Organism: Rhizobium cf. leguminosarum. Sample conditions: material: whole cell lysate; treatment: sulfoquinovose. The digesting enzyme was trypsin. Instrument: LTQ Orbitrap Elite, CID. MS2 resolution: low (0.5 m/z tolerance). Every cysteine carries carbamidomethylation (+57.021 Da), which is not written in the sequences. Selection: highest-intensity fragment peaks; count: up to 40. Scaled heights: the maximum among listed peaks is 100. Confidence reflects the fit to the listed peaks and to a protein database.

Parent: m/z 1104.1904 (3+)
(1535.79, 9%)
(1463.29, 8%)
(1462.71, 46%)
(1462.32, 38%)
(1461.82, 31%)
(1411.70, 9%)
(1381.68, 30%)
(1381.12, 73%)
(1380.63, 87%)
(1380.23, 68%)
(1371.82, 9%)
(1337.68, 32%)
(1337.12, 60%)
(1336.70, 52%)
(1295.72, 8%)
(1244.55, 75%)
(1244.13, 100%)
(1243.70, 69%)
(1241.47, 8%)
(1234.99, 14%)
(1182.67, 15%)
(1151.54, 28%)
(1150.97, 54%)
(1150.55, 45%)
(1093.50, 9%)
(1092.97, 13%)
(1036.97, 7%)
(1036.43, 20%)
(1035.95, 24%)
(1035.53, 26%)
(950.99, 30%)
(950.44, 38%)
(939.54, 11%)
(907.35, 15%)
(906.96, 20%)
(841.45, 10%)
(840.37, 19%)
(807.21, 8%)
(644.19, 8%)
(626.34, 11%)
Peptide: AGLFYSWWDDGLSGETDDIGSVVTLHNSIR (prob. 45%); AGLFYSWWDDGLSGETDDIGSVVTLHNSLR (prob. 45%)
Leucine and isoleucine cannot be told apart here.
Neutral mass: 3309.549 Da
Assigned peaks for the first candidate: y5 = 626.34; y7 = 840.37; y8 = 939.54; y11 = 1182.67; y12 = 1295.72; y17++ = 906.96; y18++ = 950.44; y20++ = 1035.53; y21++ = 1092.97; y22++ = 1150.97; y23++ = 1243.70; y24++ = 1337.12; y25++ = 1380.63; y26++ = 1461.82; b10 = 1241.47; b7-H2O = 807.21; y23-H2O++ or y23-NH3++ = 1234.99; b12 or b26++ = 1411.70; y7 13C = 841.45